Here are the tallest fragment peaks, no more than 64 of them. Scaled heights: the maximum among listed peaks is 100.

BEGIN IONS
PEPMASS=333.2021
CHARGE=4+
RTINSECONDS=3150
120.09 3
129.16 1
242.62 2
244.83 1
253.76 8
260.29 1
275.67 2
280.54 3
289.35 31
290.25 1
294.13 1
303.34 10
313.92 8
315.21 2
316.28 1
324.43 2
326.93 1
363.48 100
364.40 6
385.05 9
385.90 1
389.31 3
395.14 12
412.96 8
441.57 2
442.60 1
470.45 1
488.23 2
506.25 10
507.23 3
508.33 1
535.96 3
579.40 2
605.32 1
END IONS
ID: FKDDVVRPILK (prob. 99%)
Molecular formula: C62H104N16O16
Precursor mass error: -1.7 ppm
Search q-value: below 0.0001
Observed mass: 1328.779 Da
Residues whose order the peaks leave open: K2-D4, V6-I9, L10-K11
Peak assignments: y6^2+ at 363.48, y6^3+ at 242.62, y7^2+ at 412.96, y10^3+ at 395.14, b4 at 506.25, b4^2+ at 253.76, b5^2+ at 303.34, b9^2+ at 535.96, y5^2+ or y8^3+ at 313.92, b4 13C at 507.23

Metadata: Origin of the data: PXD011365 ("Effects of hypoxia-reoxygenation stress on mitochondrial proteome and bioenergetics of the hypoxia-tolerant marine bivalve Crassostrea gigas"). organism=Magallana gigas. Conditions of this sample: material: gill mitochondria; extract: phosphoprotein-enriched mitochondrial proteins. The digest was prepared with trypsin. The spectra were recorded with CID fragmentation. Fragment masses are of low resolution, good to about 0.5 m/z.